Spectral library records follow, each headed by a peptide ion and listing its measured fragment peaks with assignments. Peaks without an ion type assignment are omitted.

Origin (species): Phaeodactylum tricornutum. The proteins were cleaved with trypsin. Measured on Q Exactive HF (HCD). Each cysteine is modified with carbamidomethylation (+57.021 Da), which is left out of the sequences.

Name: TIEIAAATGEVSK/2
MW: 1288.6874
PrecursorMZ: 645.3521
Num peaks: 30
102.056 5 immonium E
129.102 7 y(1)-H2O
130.086 3 y(1)-NH3
143.082 1 int. AA
147.113 4 y(1)
159.076 3 int. TG
173.092 2 int. AT
187.144 100 a(2)
197.128 9 b(2)-H2O
215.139 50 b(2)
225.124 2 int. IE-H2O
234.145 11 y(2)
243.134 9 int. IE
286.138 3 int. GEV
288.122 5 int. TGE
296.160 5 int. EIA-H2O
314.171 3 int. EIA
315.166 2 int. AAAT
326.171 3 b(3)-H2O
333.213 8 y(3)
344.182 25 b(3)
387.187 2 int. TGEV
519.276 10 y(5)
620.324 14 y(6)
691.363 14 y(7)
762.400 15 y(8)
833.435 21 y(9)
929.502 1 y(10)-NH3
946.522 8 y(10)
1075.566 11 y(11)
Confidence: very strong, 99%

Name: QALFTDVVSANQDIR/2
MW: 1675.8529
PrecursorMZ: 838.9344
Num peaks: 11
120.081 94 immonium F
172.108 22 a(2)
175.120 24 y(1)
200.102 25 b(2)
288.203 100 y(2)
296.161 34 b(3)-NH3
313.186 60 b(3)
803.402 31 y(7)
902.470 60 y(8)
1001.528 34 y(9)
1217.599 32 y(11)
Confidence: very strong, 99%

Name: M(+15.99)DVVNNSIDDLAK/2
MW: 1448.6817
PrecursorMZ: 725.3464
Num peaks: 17
129.102 61 y(1)-H2O
130.086 27 y(1)-NH3
147.112 40 y(1)
199.071 24 b(2)-CH4SO
201.123 22 y(2)-NH3
218.149 9 y(2)
263.069 94 b(2)
298.139 23 b(3)-CH4SO
334.141 13 a(3)
362.136 100 b(3)
415.181 24 int. DDLA
446.259 12 y(4)
561.288 12 y(5)
761.405 22 y(7)
875.454 9 y(8)
989.478 23 y(9)
1088.542 13 y(10)
Confidence: very strong, 99%

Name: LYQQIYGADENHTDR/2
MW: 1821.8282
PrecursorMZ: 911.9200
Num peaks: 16
101.071 28 immonium Q
110.072 16 immonium H
129.065 12 int. GA
136.075 68 immonium Y
175.118 50 y(1)
249.159 51 a(2)
257.123 53 int. QQ
277.153 18 b(2)
292.130 18 int. YQ
405.212 21 b(3)
533.273 13 b(4)
642.294 15 y(5)
771.337 22 y(6)
1014.418 68 y(9)
1177.489 100 y(10)
1290.570 23 y(11)
Confidence: very strong, 99%

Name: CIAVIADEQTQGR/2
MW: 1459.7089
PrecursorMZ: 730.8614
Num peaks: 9
175.119 100 y(1)
246.127 32 a(2)
274.121 18 b(2)
345.158 15 b(3)
589.299 5 y(5)
833.375 5 y(7)
904.411 13 y(8)
1017.485 17 y(9)
1187.595 11 y(11)
Confidence: very strong, 99%